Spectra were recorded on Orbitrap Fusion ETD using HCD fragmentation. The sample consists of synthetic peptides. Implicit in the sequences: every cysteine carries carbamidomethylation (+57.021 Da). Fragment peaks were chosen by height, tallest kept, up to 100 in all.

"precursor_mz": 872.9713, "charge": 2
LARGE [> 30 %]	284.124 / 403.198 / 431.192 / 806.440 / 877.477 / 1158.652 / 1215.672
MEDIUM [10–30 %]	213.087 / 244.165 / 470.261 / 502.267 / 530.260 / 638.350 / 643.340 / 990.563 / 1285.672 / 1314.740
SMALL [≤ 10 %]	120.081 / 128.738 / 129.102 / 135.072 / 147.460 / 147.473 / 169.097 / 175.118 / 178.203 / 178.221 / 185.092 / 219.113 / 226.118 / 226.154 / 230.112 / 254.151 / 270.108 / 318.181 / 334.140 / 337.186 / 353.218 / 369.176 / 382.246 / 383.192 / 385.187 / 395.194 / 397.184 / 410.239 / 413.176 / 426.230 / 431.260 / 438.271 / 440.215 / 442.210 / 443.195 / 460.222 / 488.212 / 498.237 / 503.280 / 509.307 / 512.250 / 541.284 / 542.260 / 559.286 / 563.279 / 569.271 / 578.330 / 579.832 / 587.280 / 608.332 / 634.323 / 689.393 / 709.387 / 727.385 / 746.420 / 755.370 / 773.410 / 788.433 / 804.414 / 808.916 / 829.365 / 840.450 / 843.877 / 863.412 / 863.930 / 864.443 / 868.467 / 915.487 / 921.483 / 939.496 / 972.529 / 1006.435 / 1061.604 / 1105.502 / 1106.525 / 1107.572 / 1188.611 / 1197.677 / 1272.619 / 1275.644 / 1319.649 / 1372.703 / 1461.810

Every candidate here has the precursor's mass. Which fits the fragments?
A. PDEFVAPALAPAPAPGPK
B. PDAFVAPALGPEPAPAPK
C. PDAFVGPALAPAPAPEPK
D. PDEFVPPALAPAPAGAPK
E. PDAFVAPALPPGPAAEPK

Option C.

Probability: 0.99
Annotation: 120.081 -> immonium F | 129.102 -> y1-H2O | 169.097 -> internal PA | 185.092 -> a2 | 213.087 -> b2 | 219.113 -> internal AF | 226.118 -> internal GPA | 226.154 -> y2-H2O | 244.165 -> y2 | 254.151 -> internal VGP | 284.124 -> b3 | 318.181 -> internal AFV | 334.140 -> internal DAF | 337.186 -> internal APAP | 353.218 -> internal PALA | 395.194 -> internal PAPE | 403.198 -> a4 | 431.192 -> b4 | 470.261 -> y4 | 502.267 -> a5 | 512.250 -> b5-H2O | 530.260 -> b5 | 559.286 -> a6 | 563.279 -> internal PAPAPE | 569.271 -> b6-H2O | 579.832 -> y12²⁺ | 587.280 -> b6 | 638.350 -> y6 | 709.387 -> y7 | 727.385 -> a8 | 755.370 -> b8 | 788.433 -> y8-H2O | 806.440 -> y8 | 877.477 -> y9 | 921.483 -> b10-H2O | 939.496 -> b10 | 990.563 -> y10 | 1061.604 -> y11 | 1158.652 -> y12 | 1215.672 -> y13 | 1314.740 -> y14 | 1461.810 -> y15